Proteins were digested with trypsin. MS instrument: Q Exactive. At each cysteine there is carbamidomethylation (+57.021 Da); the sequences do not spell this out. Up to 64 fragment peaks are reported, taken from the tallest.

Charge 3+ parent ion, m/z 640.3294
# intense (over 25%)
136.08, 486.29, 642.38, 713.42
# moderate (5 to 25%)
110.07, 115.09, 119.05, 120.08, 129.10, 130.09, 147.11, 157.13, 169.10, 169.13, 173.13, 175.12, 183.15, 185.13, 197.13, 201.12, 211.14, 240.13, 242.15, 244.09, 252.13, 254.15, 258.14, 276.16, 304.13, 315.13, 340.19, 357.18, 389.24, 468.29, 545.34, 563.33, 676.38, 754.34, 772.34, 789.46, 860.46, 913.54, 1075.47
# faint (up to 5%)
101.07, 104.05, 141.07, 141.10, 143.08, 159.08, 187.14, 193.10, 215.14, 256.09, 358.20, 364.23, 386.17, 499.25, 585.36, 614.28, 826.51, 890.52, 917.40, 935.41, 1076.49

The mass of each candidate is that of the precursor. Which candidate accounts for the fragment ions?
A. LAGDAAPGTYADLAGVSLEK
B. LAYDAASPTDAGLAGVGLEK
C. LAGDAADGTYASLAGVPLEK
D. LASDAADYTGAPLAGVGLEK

C, sequence LAGDAADGTYASLAGVPLEK.

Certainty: confident, 99%
Peak assignments: y4+ at 486.29, imm(Y) at 136.08, y7+ at 713.42, y6+ at 642.38, a2+ at 157.13, y2+ at 276.16, internal PLE at 340.19, internal PL at 211.14, internal PL-CO at 183.15, b2+ at 185.13, y2-H2O+ at 258.14, internal SL-CO at 173.13, b9-H2O+ at 754.34, y1-H2O+ at 129.10, y1+ at 147.11, internal AGD at 244.09, internal SL at 201.12, y9+ at 913.54, b9+ at 772.34, internal GVP at 254.15, y3+ at 389.24, internal AA-CO at 115.09, internal AGDA at 315.13, internal VP-CO at 169.13, b12-H2O+ at 1075.47, y1-NH3+ at 130.09, b3+ at 242.15, y4-H2O+ at 468.29, internal VP at 197.13, b4+ at 357.18, internal AA at 143.08, internal GT at 159.08, b7+ at 614.28, y5+ at 585.36, b6+ at 499.25, b10+ at 935.41, internal GT-H2O at 141.07, y8+ at 826.51, b10-H2O+ at 917.40